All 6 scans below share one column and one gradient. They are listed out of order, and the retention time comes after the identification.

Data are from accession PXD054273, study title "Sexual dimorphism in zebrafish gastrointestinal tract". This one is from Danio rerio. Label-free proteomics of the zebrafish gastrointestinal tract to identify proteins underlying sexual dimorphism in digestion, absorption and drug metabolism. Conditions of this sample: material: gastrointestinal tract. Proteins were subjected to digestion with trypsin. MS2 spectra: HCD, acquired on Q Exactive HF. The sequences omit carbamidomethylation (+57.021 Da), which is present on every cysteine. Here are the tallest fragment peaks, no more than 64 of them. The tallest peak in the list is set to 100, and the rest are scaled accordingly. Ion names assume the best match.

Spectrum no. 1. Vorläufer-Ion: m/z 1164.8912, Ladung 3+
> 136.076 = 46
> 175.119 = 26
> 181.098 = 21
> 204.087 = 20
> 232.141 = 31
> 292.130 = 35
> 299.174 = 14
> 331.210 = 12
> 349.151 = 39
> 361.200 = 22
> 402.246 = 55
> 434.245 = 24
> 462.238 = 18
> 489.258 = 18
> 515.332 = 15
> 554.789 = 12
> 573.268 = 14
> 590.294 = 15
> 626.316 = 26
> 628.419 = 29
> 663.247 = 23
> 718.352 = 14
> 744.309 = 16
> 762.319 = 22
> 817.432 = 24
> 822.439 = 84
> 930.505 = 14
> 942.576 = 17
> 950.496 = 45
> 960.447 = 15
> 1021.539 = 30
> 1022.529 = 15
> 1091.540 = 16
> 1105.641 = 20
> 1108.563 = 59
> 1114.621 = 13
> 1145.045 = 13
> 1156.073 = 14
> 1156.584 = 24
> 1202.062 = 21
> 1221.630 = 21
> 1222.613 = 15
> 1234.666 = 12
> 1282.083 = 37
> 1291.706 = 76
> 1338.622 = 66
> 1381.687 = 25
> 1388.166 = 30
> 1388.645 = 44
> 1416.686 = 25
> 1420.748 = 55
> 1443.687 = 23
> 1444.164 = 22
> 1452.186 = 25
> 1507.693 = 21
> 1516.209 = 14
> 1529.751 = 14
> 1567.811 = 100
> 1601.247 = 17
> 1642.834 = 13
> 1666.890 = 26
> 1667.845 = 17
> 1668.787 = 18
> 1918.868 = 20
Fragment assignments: 136.076 = immonium Y; 175.119 = y1; 292.130 = b2; 299.174 = internal QGL; 349.151 = b3; 361.200 = y2; 462.238 = b4; 489.258 = y3; 554.789 = y10(2+); 573.268 = b5-NH3; 590.294 = b5; 626.316 = y4; 718.352 = b6; 817.432 = b7; 822.439 = y6; 930.505 = b8; 950.496 = y8; 1021.539 = y9; 1091.540 = y10-NH3; 1108.563 = y10; 1202.062 = y21(2+); 1282.083 = y22(2+); 1338.622 = y23(2+); 1381.687 = y12; 1388.166 = y24(2+); 1443.687 = y25-NH3(2+); 1452.186 = y25(2+); 1507.693 = y26-NH3(2+); 1516.209 = y26(2+); 1601.247 = y28(2+); 1668.787 = y15; 1918.868 = y17
Best hit: YQGLQQVLCDQLQSYTDACLSAGAPVHQWR (confidence 99%)
Another precursor seems to contribute: STESEEVFEGEYNTVLIAVGR (2+, m/z 1165.07): 232.141 = y2; 331.210 = y3; 402.246 = y4; 515.332 = y5; 628.419 = y6; 663.247 = b6; 762.319 = b7; 942.576 = y9; 1105.641 = y10; 1291.706 = y12; 1420.748 = y13; 1567.811 = y14; 1666.890 = y15
RT: 73.9 min

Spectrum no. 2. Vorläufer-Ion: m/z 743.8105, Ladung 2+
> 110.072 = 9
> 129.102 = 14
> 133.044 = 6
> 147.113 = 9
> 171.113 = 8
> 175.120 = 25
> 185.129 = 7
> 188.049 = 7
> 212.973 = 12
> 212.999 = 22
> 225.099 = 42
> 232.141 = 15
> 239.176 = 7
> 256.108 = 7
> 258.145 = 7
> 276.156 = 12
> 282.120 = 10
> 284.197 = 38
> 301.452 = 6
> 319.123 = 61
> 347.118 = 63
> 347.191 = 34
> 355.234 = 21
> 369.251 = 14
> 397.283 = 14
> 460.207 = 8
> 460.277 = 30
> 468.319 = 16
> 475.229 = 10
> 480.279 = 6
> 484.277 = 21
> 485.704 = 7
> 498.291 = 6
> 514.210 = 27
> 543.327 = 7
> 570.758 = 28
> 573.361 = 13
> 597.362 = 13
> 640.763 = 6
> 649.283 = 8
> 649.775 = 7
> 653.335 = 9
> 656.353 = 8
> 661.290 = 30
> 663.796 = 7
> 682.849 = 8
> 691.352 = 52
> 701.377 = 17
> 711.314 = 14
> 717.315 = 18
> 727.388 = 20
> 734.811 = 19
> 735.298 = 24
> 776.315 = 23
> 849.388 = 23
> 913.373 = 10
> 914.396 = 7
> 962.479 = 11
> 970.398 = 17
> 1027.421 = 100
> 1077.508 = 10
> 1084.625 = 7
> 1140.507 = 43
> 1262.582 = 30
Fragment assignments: 110.072 = immonium H; 133.044 = a1; 171.113 = internal IG; 175.120 = y1; 232.141 = y2; 319.123 = a2; 347.118 = b2; 460.207 = b3; 475.229 = y4; 485.704 = y9(2+); 514.210 = y10(2+); 570.758 = y11(2+); 661.290 = y6; 663.796 = y12(2+); 711.314 = b6; 734.811 = p-H2O(2+); 735.298 = p-NH3(2+); 776.315 = y7; 913.373 = y8; 970.398 = y9; 1027.421 = y10; 1140.507 = y11
Best hit: CWIGGHDGENEGR (confidence 99%)
RT: 14.8 min

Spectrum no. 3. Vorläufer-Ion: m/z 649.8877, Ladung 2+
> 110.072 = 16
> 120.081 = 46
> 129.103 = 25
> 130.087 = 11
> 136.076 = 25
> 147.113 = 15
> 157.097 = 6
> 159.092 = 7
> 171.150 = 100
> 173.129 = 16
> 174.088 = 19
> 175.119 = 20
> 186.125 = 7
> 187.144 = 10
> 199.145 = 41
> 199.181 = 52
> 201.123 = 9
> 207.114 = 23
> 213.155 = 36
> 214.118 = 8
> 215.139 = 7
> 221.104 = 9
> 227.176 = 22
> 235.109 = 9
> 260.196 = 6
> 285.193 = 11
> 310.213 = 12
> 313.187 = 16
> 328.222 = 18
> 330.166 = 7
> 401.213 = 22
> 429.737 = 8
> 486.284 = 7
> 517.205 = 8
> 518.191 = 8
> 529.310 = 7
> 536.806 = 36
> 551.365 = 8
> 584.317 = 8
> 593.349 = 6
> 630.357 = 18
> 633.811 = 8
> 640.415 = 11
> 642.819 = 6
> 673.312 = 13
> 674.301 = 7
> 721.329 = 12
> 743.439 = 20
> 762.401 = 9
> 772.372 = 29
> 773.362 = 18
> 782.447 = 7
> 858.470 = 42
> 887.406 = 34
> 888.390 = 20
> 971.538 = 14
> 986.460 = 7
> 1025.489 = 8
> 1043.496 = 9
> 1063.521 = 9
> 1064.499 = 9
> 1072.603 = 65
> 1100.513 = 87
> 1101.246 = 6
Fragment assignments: 175.119 = y1; 199.181 = a2; 227.176 = b2; 310.213 = b3-H2O; 328.222 = b3; 330.166 = internal TID; 401.213 = y3; 429.737 = y7(2+); 486.284 = y8(2+); 529.310 = y4; 536.806 = y9(2+); 593.349 = y10(2+); 630.357 = y5; 743.439 = y6; 858.470 = y7; 971.538 = y8; 1072.603 = y9
Best hit: LITIDLTKPER (confidence 99%)
RT: 43.5 min

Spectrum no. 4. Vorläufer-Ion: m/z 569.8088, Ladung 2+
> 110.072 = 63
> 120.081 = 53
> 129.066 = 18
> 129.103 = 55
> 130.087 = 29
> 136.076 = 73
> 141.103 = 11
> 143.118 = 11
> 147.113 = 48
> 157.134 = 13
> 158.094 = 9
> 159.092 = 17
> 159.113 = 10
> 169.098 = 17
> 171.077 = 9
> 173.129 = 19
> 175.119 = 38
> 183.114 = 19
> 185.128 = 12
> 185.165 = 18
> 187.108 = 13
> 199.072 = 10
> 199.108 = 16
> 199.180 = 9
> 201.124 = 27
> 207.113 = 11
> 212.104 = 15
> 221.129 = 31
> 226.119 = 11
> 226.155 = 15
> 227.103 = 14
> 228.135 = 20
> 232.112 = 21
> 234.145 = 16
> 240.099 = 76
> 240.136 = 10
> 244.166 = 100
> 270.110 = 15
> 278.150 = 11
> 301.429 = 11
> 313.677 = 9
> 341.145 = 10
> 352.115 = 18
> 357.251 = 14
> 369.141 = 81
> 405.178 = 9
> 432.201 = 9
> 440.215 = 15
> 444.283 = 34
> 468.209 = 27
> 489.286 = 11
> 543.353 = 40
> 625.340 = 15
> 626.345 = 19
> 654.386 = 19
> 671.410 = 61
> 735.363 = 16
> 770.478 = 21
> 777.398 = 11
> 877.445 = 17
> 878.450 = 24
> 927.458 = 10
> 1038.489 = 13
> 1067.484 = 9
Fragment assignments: 129.103 = y1-H2O; 130.087 = y1-NH3; 147.113 = y1; 159.113 = internal VS-CO; 169.098 = internal VS-H2O; 173.129 = internal SL-CO; 183.114 = internal SL-H2O; 187.108 = internal VS; 201.124 = internal SL; 212.104 = a2; 226.155 = y2-H2O; 228.135 = internal VQ; 240.099 = b2; 244.166 = y2; 341.145 = a3; 352.115 = b3-NH3; 357.251 = y3; 369.141 = b3; 440.215 = a4; 444.283 = y4; 468.209 = b4; 543.353 = y5; 654.386 = y6-NH3; 671.410 = y6; 770.478 = y7; 877.445 = b8-H2O
Best hit: [-17.0265]-QQEVQVSLPK (confidence 99%)
RT: 45.1 min

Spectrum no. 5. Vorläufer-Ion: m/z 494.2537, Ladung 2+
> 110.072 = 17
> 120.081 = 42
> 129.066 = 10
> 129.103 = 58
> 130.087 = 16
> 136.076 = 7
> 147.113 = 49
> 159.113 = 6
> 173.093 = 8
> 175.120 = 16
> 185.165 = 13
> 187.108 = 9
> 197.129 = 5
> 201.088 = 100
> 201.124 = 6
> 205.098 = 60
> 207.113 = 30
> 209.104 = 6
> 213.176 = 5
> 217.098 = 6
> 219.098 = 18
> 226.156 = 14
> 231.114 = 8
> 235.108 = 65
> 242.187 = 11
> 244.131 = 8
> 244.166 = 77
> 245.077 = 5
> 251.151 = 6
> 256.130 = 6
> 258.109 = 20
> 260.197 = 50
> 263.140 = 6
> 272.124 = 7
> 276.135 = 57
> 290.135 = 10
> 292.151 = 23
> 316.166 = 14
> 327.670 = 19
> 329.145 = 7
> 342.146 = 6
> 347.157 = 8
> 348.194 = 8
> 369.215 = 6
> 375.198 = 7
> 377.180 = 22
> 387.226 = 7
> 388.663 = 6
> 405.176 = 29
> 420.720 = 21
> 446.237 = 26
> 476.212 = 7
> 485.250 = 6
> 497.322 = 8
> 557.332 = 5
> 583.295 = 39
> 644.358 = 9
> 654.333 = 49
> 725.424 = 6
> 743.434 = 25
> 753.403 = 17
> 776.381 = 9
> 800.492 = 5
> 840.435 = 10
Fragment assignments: 110.072 = immonium H; 120.081 = immonium F; 175.120 = y1; 207.113 = a2; 217.098 = b2-H2O; 235.108 = b2; 272.124 = internal AAE; 292.151 = y5(2+); 316.166 = b3-H2O; 327.670 = y6(2+); 375.198 = y3; 420.720 = y8(2+); 446.237 = y4; 485.250 = p-H2O(2+); 583.295 = y5; 654.333 = y6; 753.403 = y7; 840.435 = y8
Best hit: FSVAHAAER (confidence 99%)
RT: 11.4 min

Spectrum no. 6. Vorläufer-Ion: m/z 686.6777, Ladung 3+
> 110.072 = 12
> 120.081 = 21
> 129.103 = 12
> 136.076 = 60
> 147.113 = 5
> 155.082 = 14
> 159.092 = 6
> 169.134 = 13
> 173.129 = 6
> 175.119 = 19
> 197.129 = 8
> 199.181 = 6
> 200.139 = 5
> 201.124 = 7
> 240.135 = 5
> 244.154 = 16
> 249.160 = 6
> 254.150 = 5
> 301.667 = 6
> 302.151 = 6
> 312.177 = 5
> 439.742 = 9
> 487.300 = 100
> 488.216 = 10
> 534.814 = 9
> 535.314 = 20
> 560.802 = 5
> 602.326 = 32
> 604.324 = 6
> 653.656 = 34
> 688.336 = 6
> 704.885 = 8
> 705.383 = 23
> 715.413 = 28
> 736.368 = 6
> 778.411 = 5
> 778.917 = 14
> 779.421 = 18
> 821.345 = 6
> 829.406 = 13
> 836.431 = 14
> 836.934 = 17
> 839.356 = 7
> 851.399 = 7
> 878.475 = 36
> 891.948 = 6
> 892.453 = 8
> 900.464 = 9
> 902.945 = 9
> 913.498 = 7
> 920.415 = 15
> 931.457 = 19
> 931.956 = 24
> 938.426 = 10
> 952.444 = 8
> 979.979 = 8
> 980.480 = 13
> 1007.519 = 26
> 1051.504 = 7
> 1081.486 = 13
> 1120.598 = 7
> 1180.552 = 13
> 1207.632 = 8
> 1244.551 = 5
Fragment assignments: 120.081 = immonium F; 136.076 = immonium Y; 155.082 = internal PG; 169.134 = a2; 173.129 = internal SL-CO; 175.119 = y1; 197.129 = b2; 201.124 = internal SL; 244.154 = y4(2+); 254.150 = b3; 301.667 = y5(2+); 302.151 = internal PGF; 439.742 = y7(2+); 487.300 = y4; 488.216 = internal PGFGE; 560.802 = y9(2+); 602.326 = y5; 604.324 = y10(2+); 653.656 = y17(3+); 688.336 = b7; 715.413 = y6; 736.368 = y12(2+); 829.406 = y14(2+); 851.399 = b8; 878.475 = y7; 902.945 = y15(2+); 920.415 = b9-H2O; 931.457 = y16(2+); 931.956 = y16(2+) iso1; 938.426 = b9; 979.979 = y17(2+); 980.480 = y17(2+) iso1; 1007.519 = y8; 1051.504 = b10; 1120.598 = y9; 1180.552 = b11; 1207.632 = y10
Best hit: VPGFGETYSLEYLDPSKR (confidence 99%)
RT: 69.9 min